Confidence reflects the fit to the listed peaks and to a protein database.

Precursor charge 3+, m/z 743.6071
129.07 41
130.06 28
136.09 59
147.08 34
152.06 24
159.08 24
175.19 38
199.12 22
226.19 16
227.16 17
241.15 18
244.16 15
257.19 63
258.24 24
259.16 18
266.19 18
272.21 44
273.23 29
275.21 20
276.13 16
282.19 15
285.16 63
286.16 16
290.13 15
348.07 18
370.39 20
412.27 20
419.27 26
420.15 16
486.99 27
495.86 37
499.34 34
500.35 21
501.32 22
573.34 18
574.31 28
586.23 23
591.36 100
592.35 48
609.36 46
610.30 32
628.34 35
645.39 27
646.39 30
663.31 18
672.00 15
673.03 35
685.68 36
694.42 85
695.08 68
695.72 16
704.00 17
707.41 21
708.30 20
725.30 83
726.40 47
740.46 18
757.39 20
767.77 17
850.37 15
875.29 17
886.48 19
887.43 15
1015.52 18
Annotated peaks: 695.08 [b16³⁺] | 257.19 [a2 or y2-H2O] | 285.16 [b2] | 136.09 [Imm-Y] | 129.07 [y1-H2O] | 628.34 [y5] | 147.08 [y1] | 499.34 [y4] | 757.39 [y6] | 412.27 [y3] | 275.21 [y2] | 886.48 [y7] | 740.46 [y6-NH3] | 663.31 [b10-H2O²⁺] | 1015.52 [y8]
Candidates:
  HFYS(+79.97)S(+79.97)SESEEEEESHKK - speculative
  HFY(+79.97)S(+79.97)SSESEEEEESHKK - speculative
  HFYS(+79.97)SSES(+79.97)EEEEESHKK - speculative
  HFYS(+79.97)SS(+79.97)ESEEEEESHKK - speculative
The peaks do not settle the modification site.
Neutral mass: 2227.799 Da

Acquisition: Sample origin: Mus musculus. Spectra were acquired on Orbitrap Fusion Lumos. The fragment scans are low resolution (about ±0.5 m/z).